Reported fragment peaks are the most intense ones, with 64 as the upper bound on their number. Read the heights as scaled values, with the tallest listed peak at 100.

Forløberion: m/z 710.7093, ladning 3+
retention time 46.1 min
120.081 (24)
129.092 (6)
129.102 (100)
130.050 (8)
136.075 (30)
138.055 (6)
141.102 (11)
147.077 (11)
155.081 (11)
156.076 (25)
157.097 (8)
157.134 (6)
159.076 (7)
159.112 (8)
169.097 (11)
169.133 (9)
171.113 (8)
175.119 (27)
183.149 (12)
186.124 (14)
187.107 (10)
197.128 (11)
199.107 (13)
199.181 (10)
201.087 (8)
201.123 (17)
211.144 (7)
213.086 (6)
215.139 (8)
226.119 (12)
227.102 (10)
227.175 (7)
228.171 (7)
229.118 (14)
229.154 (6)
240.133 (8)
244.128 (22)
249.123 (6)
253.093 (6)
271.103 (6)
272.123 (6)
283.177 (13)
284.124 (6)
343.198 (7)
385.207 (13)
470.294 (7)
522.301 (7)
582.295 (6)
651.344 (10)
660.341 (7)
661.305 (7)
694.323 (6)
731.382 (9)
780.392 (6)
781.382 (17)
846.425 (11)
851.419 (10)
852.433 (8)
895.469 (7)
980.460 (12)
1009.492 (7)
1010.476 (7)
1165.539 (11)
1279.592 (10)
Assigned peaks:
175.119,y1 +R
522.301,y4 +FTV
651.344,y5 +E
780.392,y6 +E
851.419,y7 +A
980.460,y8 +E
1165.539,y10 +GQ
1279.592,y11 +N
781.382,y14++ +PGK
228.171,b2 +VK
343.198,b3 +D
211.144,b2-NH3
731.382,b14-H2O++
283.177,int PGK
470.294,int KDLI
582.295,int PGKNGQ
120.081,imm. F
What it could be:
  VKDLIPGKNGQEAEEFTVR	99%
Modifications: none
Formula: C93H152N26O31
Mass error: -2.6 ppm
Share of listed intensity explained: 25%
Neutral mass: 2129.106 Da

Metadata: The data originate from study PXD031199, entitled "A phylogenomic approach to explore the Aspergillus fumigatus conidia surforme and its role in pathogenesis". The sample: material: conidial surface peptides (trypsin shaving); medium: potato dextrose agar. Protease used: trypsin. The spectra were recorded on Q Exactive HF.